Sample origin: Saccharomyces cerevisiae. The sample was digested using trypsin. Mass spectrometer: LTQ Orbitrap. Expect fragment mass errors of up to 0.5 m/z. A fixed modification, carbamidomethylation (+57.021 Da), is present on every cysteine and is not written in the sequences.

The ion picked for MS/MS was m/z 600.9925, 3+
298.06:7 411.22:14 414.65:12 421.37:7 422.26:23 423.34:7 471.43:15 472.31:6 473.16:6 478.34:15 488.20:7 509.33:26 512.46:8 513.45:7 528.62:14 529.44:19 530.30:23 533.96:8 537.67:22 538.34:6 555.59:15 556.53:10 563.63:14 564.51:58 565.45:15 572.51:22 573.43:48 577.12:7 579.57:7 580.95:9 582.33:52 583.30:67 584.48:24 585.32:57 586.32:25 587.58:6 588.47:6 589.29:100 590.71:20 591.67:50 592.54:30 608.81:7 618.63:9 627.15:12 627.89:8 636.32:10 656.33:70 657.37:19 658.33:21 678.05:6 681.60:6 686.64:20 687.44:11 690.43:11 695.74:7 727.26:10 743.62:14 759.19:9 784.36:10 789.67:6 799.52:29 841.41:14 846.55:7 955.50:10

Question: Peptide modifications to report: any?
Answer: Yes, it has a heavy SILAC label on K3, a heavy SILAC label on K10 and a heavy SILAC label on K17.

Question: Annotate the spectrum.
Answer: [(422.26, "b4"), (423.34, "b4 isotope"), (509.33, "b5"), (573.43, "y11^2+"), (583.30, "b11^2+"), (627.15, "b12^2+"), (636.32, "y6"), (656.33, "b6"), (657.37, "b6 isotope"), (690.43, "y13^2+")]

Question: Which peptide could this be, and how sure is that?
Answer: LSK[+6.0201]SSFSSNK[+6.0201]SSHSATK[+6.0201]
Reliability: 90%
Other possibilities: none in contention